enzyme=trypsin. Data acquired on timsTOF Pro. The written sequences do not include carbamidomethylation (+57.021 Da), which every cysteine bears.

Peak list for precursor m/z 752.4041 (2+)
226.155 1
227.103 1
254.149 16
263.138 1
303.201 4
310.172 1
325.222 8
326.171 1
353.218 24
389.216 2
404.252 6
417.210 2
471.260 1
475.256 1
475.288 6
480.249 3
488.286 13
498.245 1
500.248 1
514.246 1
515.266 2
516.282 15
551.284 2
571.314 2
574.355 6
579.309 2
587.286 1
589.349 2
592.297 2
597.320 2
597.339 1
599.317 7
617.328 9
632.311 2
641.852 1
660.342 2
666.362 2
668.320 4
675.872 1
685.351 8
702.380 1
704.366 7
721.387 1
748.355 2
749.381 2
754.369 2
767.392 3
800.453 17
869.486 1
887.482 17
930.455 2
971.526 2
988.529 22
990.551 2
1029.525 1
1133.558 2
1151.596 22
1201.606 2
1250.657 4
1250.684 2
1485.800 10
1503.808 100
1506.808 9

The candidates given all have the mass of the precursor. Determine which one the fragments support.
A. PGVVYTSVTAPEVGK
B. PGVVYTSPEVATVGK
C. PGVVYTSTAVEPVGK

B
Compare the matched b and y ions: 12 for A, 17 for B and 12 for C.

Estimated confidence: 99%
Peak labels: 226.155 is a3, 227.103 is int(PE), 254.149 is b3, 263.138 is int(VY), 303.201 is y3, 325.222 is a4, 326.171 is int(PEV), 353.218 is b4, 404.252 is y4, 475.288 is y5, 488.286 is a5, 516.282 is b5, 574.355 is y6, 597.320 is int(PEVATV), 599.317 is b6-H2O, 617.328 is b6, 666.362 is y13-H2O^2, 704.366 is b7, 800.453 is y8, 887.482 is y9, 930.455 is b9, 988.529 is y10, 1029.525 is b10, 1151.596 is y11, 1201.606 is b12, 1250.657 is y12, 1503.808 is precursor